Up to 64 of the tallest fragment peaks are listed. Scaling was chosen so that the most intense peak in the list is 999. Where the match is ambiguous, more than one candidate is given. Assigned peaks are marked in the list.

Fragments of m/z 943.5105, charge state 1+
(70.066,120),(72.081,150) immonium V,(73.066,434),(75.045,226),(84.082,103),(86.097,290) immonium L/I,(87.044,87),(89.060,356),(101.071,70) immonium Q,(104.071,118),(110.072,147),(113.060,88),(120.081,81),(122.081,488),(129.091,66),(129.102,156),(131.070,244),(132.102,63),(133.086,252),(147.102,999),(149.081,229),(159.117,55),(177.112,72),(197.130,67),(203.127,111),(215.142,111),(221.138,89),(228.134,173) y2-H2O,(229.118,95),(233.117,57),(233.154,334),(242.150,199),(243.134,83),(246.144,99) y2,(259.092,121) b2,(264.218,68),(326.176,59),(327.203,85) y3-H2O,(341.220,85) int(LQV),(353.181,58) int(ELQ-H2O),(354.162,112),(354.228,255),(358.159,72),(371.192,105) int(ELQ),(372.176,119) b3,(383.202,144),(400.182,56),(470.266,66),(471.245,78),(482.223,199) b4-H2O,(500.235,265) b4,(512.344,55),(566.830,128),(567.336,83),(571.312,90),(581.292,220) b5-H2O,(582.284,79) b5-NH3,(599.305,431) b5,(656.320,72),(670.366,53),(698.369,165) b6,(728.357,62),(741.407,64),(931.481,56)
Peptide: EELQVVQV (0.98)
Mods: none; Monoisotopic mass: 942.5022 Da; Mass error: +1.1 ppm; Bonds covered: 5 of 7; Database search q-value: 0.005; Species: Homo sapiens; Measured neutral mass: 942.503 Da

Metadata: Taxonomy: Homo sapiens. Conditions of this sample: strain: HMy2.C1R transfected with HLA-B*40:02; material: B lymphoblastoid cells; extract: HLA class I-bound peptides (W6/32 immunoaffinity, acid elution). These peptides were analyzed without prior protease digestion. Acquired on Q Exactive with HCD.